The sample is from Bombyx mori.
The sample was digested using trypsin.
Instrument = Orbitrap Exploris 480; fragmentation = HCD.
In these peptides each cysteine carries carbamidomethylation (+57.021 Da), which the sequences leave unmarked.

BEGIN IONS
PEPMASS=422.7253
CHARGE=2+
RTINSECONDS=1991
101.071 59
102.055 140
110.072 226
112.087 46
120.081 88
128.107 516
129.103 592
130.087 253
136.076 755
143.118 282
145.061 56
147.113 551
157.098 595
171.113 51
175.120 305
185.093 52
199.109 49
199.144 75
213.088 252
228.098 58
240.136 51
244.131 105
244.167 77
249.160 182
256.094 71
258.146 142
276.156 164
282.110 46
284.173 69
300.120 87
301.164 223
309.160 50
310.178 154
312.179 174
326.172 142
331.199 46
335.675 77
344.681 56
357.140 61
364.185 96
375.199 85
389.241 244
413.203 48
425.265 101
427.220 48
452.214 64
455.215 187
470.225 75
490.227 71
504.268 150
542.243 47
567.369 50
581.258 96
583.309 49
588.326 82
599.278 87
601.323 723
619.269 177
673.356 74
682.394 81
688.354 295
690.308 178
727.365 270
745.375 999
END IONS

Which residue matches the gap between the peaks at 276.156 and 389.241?
The residue mass of leucine or isoleucine (L/I) is 113.084, which matches the gap of 113.085.

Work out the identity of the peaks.
y_1: 147.113
y_2: 276.156
y_3: 389.241
y_4: 504.268
y_5: 601.323
y_5++: 301.164
y_6: 688.354
y_6++: 344.681
y_7: 745.375
b_2: 157.098
b_3: 244.131
y_1-NH3: 130.087
y_2-H2O: 258.146
y_5-H2O: 583.309
y_6-H2O++: 335.675
y_7-H2O: 727.365
y_7-H2O++: 364.185
a_2: 129.103
internal-GS: 145.061
internal-SP: 185.093
internal-PD: 213.088
internal-SPD-H2O: 282.110
internal-SPD: 300.120
internal-PDL: 326.172
internal-GSPD: 357.140
internal-SPDL: 413.203
internal-PDLE: 455.215
E immonium: 102.055

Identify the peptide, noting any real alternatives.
{"VGSPDLEK": "very strong"}

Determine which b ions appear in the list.
b2 and b3.

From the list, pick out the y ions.
y1, y2, y3, y4, y5, y6 and y7.

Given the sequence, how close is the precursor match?
Theoretical m/z = 422.7242, thus error = +2.7 ppm.

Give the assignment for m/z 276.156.
You are looking at y_2 at m/z 276.156, which corresponds to the last 2 residues (EK), charge 1+.